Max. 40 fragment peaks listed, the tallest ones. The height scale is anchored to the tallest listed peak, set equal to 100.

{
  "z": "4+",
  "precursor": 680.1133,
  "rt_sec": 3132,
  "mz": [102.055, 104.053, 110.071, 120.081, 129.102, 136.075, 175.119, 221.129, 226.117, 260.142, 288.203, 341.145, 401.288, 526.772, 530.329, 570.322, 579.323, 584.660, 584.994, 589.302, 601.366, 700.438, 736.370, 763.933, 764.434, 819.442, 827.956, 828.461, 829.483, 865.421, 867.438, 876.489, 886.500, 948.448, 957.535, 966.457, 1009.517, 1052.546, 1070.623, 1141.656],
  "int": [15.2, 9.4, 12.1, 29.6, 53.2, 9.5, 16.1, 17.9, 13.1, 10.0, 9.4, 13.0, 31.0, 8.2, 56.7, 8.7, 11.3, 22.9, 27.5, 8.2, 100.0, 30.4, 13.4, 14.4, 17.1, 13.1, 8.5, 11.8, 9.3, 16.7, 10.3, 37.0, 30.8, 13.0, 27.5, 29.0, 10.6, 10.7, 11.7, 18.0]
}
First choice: MKVETFETPQDAAKALAGEVAELIR (prob. 0.98)
Monoisotopic mass: 2716.4106 Da; Cleavages seen: 18 of 24; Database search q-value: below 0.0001; Neutral mass: 2716.424 Da; Residues whose order the peaks leave open: M1-K2, V3-T5, D11-K14
Peak annotations:
y(5)	601.366
y(4)	530.329
y(17)++	876.489
y(3)	401.288
y(8)	886.500
y(6)	700.438
F immonium	120.081
b(8)	966.457
y(17)+++ isotope	584.994
y(9)	957.535
y(17)+++	584.660
y(11)	1141.656
y(15)++ isotope	764.434
b(7)	865.421
y(1)	175.119
E immonium	102.055
y(15)++	763.933
b(6)	736.370
y(16)-NH3++	819.442
int. PQ	226.117
int. PQD	341.145
b(8)-H2O	948.448
y(16)++ isotope	828.461
y(10)	1070.623
b(2)	260.142
y(2)	288.203
M immonium	104.053
y(7)	829.483
y(16)++	827.956
b(5)	589.302

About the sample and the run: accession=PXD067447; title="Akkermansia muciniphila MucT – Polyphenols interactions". Source organism: Akkermansia muciniphila ATCC BAA-835. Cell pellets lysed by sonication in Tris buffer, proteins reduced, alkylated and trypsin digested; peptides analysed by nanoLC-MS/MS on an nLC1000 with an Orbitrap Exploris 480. Experimental condition: strain: MucT (ATCC BAA-835); material: cells; medium: basal medium; treatment: vehicle control; time: 21 h. For digestion, trypsin was used. Note that the data were acquired on Orbitrap Exploris 480 with HCD fragmentation.